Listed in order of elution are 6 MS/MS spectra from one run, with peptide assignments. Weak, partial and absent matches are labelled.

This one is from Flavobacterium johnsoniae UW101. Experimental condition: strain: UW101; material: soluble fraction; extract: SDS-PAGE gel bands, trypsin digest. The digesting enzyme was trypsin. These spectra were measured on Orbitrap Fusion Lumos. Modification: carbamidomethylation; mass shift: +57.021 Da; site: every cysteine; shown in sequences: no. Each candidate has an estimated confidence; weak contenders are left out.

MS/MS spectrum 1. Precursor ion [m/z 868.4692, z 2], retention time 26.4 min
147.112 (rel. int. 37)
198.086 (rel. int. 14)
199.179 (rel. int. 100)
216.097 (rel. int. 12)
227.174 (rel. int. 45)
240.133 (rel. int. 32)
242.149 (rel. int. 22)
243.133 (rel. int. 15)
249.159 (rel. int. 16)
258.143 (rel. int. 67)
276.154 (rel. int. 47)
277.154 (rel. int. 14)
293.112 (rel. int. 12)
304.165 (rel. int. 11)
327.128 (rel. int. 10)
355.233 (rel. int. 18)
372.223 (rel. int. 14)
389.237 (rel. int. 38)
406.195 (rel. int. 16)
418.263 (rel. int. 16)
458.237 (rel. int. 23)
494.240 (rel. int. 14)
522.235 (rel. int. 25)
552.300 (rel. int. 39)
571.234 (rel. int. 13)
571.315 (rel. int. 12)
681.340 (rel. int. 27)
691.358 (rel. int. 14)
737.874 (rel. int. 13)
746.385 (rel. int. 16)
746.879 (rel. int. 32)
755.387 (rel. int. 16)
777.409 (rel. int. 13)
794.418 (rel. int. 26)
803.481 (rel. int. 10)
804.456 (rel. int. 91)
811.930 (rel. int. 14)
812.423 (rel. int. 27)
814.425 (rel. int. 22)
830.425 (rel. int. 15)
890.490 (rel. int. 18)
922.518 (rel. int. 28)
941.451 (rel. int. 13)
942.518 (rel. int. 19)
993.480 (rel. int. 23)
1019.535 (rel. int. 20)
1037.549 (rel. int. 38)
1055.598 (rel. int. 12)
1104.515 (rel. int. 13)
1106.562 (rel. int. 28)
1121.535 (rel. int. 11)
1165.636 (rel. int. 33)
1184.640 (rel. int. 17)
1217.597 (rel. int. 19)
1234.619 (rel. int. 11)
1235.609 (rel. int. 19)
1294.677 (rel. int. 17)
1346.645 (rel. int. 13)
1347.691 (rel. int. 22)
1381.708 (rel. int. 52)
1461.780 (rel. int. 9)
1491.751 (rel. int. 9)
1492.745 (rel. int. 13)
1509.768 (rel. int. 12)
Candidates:
1. LLQSEKDKIEYLEK, 99%
Peak identities: 147.112 y1, 198.086 int QS-H2O, 199.179 a2, 216.097 int QS, 227.174 b2, 242.149 int LQ, 243.133 int IE, 249.159 int YL-CO, 258.143 y2-H2O, 276.154 y2, 277.154 int YL, 293.112 int EY, 355.233 b3, 372.223 int KDK, 389.237 y3, 406.195 int IEY, 552.300 y4, 681.340 y5, 691.358 y11^2, 746.385 y12-H2O^2, 746.879 y12-NH3^2, 755.387 y12^2, 794.418 y6, 811.930 y13^2, 814.425 b7, 922.518 y7, 942.518 b8, 1019.535 y8-H2O, 1037.549 y8, 1055.598 b9, 1165.636 y9, 1184.640 b10, 1294.677 y10, 1347.691 b11, 1381.708 y11, 1491.751 y12-H2O, 1492.745 y12-NH3, 1509.768 y12

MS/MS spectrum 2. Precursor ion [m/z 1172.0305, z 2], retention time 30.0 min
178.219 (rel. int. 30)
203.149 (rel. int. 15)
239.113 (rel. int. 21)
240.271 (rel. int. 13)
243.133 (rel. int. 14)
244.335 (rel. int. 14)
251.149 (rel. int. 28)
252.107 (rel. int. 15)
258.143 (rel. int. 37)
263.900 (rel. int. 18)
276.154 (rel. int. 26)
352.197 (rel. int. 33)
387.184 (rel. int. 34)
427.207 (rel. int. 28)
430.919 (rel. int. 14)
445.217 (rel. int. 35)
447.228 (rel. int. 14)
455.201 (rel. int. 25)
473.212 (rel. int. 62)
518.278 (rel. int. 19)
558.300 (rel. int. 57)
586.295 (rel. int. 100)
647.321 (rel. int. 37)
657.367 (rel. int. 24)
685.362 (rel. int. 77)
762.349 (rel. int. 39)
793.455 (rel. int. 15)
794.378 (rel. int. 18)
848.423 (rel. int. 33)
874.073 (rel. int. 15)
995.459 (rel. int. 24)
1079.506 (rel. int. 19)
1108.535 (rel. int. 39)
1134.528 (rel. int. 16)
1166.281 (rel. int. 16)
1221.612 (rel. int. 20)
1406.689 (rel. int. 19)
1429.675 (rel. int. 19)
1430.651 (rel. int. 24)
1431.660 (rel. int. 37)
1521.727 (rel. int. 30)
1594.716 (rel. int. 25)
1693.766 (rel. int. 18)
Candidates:
1. YATHLVYM(+15.99)TNANSVDELEEK, 90%
Peak identities: 239.113 int TH, 243.133 int EL, 251.149 int HL, 258.143 y2-H2O, 276.154 y2, 352.197 int THL, 387.184 y3-H2O, 445.217 a4, 455.201 b4-H2O, 473.212 b4, 518.278 y4, 558.300 a5, 586.295 b5, 647.321 y5, 657.367 a6, 685.362 b6, 762.349 y6, 848.423 b7, 995.459 b8, 1431.660 y13-CH4SO, 1594.716 y14-CH4SO

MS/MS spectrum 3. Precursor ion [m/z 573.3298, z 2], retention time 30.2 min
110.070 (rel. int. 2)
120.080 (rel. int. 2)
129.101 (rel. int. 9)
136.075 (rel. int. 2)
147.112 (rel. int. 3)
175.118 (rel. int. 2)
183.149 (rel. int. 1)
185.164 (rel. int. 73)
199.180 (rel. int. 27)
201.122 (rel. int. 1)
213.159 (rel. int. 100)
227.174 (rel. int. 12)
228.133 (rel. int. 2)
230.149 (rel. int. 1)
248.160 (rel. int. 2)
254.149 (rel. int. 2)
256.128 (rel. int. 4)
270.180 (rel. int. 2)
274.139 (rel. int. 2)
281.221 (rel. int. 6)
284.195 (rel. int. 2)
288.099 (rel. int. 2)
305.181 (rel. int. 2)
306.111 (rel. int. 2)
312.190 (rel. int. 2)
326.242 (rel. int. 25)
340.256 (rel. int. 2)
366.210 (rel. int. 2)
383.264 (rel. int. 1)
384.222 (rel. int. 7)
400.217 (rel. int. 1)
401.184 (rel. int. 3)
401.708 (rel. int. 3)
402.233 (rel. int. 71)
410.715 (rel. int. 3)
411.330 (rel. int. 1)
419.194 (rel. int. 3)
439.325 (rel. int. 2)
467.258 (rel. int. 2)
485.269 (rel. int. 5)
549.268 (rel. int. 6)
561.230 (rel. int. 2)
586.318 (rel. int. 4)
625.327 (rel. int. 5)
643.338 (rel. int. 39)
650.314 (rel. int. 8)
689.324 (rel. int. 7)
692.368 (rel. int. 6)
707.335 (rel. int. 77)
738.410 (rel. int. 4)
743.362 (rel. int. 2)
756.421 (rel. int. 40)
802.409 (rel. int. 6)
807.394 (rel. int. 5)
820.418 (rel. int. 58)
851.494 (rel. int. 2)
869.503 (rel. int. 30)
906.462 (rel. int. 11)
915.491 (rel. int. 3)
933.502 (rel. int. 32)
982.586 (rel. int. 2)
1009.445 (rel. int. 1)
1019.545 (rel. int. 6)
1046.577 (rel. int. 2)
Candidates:
1. VLILGTM(+15.99)PGTK, 99%
Peak identities: 129.101 y1-H2O, 147.112 y1, 185.164 a2, 199.180 int LI-CO, 213.159 b2, 227.174 int LI, 230.149 y2-H2O, 248.160 y2, 256.128 int PGT, 284.195 int ILG, 288.099 int GTM(+15.99)-H2O, 305.181 y3, 306.111 int GTM(+15.99), 326.242 b3, 340.256 int LIL, 384.222 y4-H2O, 401.708 y8-H2O^2, 402.233 y4, 410.715 y8^2, 411.330 a4, 419.194 int LGTM(+15.99), 439.325 b4, 467.258 y9^2, 485.269 y5-CH4SO, 549.268 y5, 586.318 y6-CH4SO, 643.338 y7-CH4SO, 650.314 y6, 689.324 y7-H2O, 707.335 y7, 756.421 y8-CH4SO, 802.409 y8-H2O, 820.418 y8, 869.503 y9-CH4SO, 915.491 y9-H2O, 933.502 y9, 982.586 y10-CH4SO, 1046.577 y10

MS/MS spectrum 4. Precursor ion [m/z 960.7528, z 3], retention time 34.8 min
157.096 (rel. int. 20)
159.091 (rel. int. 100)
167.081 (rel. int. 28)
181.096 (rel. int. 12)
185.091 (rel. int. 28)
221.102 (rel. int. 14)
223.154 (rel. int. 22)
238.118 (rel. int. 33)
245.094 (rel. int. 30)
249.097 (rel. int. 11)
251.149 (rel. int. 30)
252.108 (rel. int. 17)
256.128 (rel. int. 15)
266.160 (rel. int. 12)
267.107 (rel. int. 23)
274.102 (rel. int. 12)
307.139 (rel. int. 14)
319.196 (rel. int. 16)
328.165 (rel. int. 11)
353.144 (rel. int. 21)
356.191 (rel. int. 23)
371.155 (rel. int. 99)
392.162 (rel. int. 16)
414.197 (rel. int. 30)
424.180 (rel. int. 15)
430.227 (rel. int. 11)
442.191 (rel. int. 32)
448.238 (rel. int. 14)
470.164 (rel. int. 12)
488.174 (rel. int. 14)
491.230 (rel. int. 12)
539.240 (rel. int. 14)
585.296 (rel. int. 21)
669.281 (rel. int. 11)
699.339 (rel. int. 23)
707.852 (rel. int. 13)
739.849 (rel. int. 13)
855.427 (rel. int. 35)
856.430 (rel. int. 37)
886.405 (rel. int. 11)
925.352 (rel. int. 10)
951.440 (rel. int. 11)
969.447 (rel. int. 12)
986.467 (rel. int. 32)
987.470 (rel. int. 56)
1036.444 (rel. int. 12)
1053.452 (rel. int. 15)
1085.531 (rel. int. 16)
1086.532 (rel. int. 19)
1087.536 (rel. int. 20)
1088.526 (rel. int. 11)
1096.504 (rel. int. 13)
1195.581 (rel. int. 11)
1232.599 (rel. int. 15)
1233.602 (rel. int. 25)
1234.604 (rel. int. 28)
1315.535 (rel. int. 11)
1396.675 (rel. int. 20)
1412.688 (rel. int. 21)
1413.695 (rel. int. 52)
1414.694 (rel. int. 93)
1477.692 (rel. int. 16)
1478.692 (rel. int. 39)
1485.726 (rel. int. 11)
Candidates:
1. EDWGWNHKFDLESM(+15.99)TKDM(+15.99)IEHLS, 60%
Peak identities: 159.091 imm. W, 356.191 y3, 470.164 b4-H2O, 488.174 b4, 925.352 b7, 969.447 y16-H2O^2, 1053.452 b8, 1315.535 b10

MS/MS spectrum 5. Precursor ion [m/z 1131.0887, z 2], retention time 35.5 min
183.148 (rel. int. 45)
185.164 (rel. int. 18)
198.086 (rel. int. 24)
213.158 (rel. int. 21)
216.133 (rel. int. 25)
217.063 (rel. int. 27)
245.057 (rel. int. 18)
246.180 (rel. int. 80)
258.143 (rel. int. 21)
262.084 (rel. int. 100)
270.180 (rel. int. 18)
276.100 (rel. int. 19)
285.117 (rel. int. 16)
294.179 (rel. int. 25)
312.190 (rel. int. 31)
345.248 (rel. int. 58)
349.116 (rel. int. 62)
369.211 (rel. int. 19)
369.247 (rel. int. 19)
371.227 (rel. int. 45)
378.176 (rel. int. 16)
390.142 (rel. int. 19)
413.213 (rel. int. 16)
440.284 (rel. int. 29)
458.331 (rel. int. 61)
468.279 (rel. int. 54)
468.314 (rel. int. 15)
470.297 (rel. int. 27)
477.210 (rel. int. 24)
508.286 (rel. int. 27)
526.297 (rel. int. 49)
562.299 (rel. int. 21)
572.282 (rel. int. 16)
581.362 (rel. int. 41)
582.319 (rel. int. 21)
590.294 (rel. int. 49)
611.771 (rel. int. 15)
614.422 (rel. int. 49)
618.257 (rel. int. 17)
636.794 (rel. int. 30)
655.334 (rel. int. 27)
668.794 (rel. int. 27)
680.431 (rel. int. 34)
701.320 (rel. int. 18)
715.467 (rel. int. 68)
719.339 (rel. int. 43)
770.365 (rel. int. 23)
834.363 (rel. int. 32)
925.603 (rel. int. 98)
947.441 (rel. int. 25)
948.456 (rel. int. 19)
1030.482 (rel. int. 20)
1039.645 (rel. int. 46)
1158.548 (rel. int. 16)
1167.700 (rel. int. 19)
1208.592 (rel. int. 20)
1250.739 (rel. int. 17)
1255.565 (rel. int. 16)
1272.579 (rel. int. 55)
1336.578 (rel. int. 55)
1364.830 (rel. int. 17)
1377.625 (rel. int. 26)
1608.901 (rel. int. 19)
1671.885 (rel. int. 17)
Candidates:
1. M(+15.99)NSKIEDLM(+15.99)QNPITGVIVVK, 99%
Peak identities: 185.164 int VI-CO, 198.086 b2-CH4SO, 213.158 int VI, 216.133 int SK, 245.057 b2-NH3, 246.180 y2, 258.143 int TGV, 262.084 b2, 270.180 int GVI, 276.100 int M(+15.99)Q, 285.117 b3-CH4SO, 294.179 int PIT-H2O, 312.190 int PIT, 345.248 y3, 349.116 b3, 369.211 int PITG, 369.247 int GVIV, 371.227 int KIE, 390.142 int M(+15.99)QN, 413.213 b4-CH4SO, 458.331 y4, 468.279 int PITGV, 477.210 b4, 526.297 b5-CH4SO, 562.299 a5, 572.282 b5-H2O, 581.362 int PITGVI, 590.294 b5, 611.771 b10^2, 614.422 y6, 655.334 b6-CH4SO, 668.794 b11^2, 701.320 b6-H2O, 715.467 y7, 719.339 b6, 770.365 b7-CH4SO, 834.363 b7, 925.603 y9, 947.441 b8, 1030.482 b9-CH4SO, 1039.645 y10, 1167.700 y11, 1250.739 y12-CH4SO, 1272.579 b11-CH4SO, 1336.578 b11, 1671.885 y15

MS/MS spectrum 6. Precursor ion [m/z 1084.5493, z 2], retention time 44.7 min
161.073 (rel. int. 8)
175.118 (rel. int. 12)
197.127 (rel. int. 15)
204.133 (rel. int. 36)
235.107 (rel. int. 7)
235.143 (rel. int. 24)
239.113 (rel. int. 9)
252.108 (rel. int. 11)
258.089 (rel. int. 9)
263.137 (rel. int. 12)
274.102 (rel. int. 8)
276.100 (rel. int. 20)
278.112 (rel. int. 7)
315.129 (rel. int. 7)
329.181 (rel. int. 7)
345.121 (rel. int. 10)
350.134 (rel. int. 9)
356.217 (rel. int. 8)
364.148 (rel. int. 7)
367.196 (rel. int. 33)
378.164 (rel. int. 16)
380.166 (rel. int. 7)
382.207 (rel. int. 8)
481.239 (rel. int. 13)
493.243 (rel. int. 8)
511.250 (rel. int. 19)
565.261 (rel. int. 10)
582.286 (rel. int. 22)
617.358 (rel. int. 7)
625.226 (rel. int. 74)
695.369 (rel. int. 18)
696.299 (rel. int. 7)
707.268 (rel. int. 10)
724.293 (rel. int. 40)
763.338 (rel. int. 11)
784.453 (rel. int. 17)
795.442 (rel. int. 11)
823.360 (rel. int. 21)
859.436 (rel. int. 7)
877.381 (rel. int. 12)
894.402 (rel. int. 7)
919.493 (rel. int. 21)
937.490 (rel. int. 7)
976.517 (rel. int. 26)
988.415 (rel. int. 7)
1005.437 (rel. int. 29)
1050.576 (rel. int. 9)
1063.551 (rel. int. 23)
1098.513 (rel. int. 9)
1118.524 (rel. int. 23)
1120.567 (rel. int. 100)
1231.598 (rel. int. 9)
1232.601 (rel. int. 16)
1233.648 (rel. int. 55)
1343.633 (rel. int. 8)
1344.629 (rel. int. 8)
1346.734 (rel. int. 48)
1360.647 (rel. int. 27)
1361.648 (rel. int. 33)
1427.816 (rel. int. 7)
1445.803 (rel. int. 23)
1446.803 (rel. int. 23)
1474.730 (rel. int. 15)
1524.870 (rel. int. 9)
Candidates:
1. YVDFTHNQILEILTNYGK, 99%
Peak identities: 204.133 y2, 235.143 a2, 263.137 b2, 329.181 int LTN, 356.217 int ILE, 364.148 int DFT, 367.196 y3, 378.164 b3, 380.166 int HNQ, 481.239 y4, 565.261 y5-NH3, 582.286 y5, 695.369 y6, 763.338 b6, 877.381 b7, 937.490 y8, 988.415 b8-NH3, 1005.437 b8, 1050.576 y9, 1118.524 b9, 1231.598 b10, 1360.647 b11, 1361.648 b11 iso1